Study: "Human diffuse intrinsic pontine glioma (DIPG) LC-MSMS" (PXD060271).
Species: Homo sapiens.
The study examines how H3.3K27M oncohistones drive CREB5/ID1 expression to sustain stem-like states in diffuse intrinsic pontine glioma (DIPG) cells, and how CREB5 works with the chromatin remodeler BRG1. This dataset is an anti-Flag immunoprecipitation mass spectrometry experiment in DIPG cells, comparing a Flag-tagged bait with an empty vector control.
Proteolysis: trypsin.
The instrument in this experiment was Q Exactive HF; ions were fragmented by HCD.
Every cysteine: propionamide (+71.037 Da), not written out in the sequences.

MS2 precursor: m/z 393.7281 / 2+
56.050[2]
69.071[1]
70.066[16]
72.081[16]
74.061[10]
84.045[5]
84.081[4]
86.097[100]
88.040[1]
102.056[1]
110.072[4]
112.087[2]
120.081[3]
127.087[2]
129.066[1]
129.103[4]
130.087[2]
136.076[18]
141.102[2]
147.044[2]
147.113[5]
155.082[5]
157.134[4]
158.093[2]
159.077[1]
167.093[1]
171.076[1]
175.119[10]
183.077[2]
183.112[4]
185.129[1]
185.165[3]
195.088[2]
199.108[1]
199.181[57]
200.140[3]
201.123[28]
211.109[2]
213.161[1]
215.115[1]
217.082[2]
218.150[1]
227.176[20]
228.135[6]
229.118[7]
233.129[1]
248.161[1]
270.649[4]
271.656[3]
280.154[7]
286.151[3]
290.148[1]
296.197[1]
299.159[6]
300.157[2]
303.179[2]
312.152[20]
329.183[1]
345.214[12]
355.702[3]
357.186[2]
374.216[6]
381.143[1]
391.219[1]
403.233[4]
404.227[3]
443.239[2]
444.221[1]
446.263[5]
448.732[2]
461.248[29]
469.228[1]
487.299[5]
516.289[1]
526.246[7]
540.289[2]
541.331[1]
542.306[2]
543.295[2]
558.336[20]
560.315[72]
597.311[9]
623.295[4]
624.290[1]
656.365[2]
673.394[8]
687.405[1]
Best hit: DIAIAQR [near certain, 98%]
PTMs: none
Precursor mass error: +2.7 ppm
Matched intensity: 31%
From protein: ATPase MORC2 (MORC2, Q9Y6X9)
Neutral mass: 785.442 Da
Order not shown by the fragments: D1-I2
Explained peaks:
m/z 84.045: immonium Q-NH3
m/z 86.097: immonium L/I
m/z 88.040: a1
m/z 112.087: immonium R-NH3
m/z 158.093: y1-NH3
m/z 175.119: y1
m/z 201.123: a2
m/z 211.109: b2-H2O
m/z 229.118: b2
m/z 286.151: y2-NH3
m/z 300.157: b3
m/z 303.179: y2
m/z 357.186: y3-NH3
m/z 374.216: y3
m/z 487.299: y4
m/z 558.336: y5